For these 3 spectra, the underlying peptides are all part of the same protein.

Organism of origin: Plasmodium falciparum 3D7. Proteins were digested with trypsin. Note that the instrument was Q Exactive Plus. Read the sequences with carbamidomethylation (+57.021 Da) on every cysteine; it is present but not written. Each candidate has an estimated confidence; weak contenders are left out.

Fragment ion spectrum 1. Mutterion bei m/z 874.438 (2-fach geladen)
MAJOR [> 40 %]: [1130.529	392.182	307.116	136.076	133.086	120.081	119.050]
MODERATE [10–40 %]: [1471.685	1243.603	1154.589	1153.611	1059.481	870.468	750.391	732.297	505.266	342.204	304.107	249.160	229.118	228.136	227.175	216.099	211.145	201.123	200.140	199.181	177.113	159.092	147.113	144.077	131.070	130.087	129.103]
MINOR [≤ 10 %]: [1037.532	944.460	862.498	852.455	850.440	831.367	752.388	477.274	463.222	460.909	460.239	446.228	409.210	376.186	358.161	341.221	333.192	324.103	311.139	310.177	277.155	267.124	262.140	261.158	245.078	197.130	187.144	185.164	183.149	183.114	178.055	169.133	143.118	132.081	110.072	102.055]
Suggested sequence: IYDLLADLVCYFDK
Match probability: 0.99
Other possibilities: -
Ions assigned: {"120.08": "Imm-F", "129.10": "y1-H2O", "130.09": "y1-NH3", "136.08": "Imm-Y", "147.11": "y1", "249.16": "a2", "262.14": "y2", "277.16": "b2", "342.20": "DLL internal", "392.18": "b3", "409.21": "y3", "477.27": "a4", "505.27": "b4", "732.30": "y5", "831.37": "y6", "944.46": "y7", "1059.48": "y8", "1130.53": "y9", "1243.60": "y10"}

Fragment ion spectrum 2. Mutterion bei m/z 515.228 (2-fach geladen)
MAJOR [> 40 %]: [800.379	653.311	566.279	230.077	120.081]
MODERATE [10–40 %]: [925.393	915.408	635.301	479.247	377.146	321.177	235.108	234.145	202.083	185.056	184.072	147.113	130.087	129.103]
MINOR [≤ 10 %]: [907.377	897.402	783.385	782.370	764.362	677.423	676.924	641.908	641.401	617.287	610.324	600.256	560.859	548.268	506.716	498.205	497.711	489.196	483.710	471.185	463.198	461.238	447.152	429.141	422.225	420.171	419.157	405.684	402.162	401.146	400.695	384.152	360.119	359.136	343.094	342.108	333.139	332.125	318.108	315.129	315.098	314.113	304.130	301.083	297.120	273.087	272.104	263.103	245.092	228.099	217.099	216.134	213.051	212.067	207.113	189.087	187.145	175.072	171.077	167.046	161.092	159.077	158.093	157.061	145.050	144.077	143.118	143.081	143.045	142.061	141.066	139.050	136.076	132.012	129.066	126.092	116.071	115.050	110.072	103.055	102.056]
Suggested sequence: NDFSSGTSSK
Match probability: 0.99
Other possibilities: -
Ions assigned: {"120.08": "Imm-F", "129.10": "y1-H2O", "130.09": "y1-NH3", "141.07": "GT-H2O internal", "147.11": "y1", "157.06": "SS-H2O internal", "159.08": "GT internal", "161.09": "TS-CO internal", "171.08": "TS-H2O internal", "175.07": "SS internal", "189.09": "TS internal", "202.08": "a2", "207.11": "FS-CO internal", "212.07": "b2-H2O", "213.05": "b2-NH3", "216.13": "y2-H2O", "217.10": "FS-H2O internal", "230.08": "b2", "234.15": "y2", "235.11": "FS internal", "263.10": "DF internal", "321.18": "y3", "333.14": "SSGT internal", "359.14": "b3-H2O", "360.12": "b3-NH3", "377.15": "b3", "400.70": "y8 2+", "422.23": "y4", "447.15": "b4-NH3", "461.24": "y5-H2O", "479.25": "y5", "506.72": "parent-NH3 2+", "548.27": "y6-H2O", "566.28": "y6", "635.30": "y7-H2O", "653.31": "y7", "782.37": "y8-H2O", "800.38": "y8", "897.40": "y9-H2O", "915.41": "y9"}

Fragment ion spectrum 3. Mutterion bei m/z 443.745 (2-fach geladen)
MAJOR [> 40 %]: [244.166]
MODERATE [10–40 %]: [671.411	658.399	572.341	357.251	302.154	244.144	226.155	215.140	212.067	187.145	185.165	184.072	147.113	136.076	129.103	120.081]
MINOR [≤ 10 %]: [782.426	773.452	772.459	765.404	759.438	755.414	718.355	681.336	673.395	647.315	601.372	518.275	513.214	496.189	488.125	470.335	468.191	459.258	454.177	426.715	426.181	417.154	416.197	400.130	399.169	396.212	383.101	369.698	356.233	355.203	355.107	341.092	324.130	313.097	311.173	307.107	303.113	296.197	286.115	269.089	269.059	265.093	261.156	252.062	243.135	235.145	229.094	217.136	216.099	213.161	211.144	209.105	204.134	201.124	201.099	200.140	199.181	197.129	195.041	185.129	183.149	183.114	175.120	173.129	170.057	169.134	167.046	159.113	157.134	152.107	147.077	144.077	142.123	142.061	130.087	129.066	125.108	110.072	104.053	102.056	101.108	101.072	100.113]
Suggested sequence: NNGMIIPK
Match probability: 0.99
Other possibilities: -
Ions assigned: {"101.11": "Imm-K", "104.05": "Imm-M", "129.10": "y1-H2O", "130.09": "y1-NH3", "147.11": "y1", "201.10": "a2", "212.07": "b2-NH3", "226.16": "y2-H2O", "229.09": "b2", "244.17": "y2", "269.09": "b3-NH3", "286.12": "b3", "302.15": "GMI internal", "303.11": "NGM internal", "357.25": "y3", "400.13": "b4-NH3", "416.20": "NGMI internal", "417.15": "b4", "470.34": "y4", "513.21": "b5-NH3", "601.37": "y5", "658.40": "y6", "755.41": "y7-NH3"}

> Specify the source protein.
Glycerol-3-phosphate dehydrogenase (PF3D7_0306400, O97245).

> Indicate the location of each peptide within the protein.
NDFSSGTSSK (89-98), IYDLLADLVCYFDK (167-180), NNGMIIPK (322-329).

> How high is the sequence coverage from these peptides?
Together they cover 32 out of 653 residues (5%).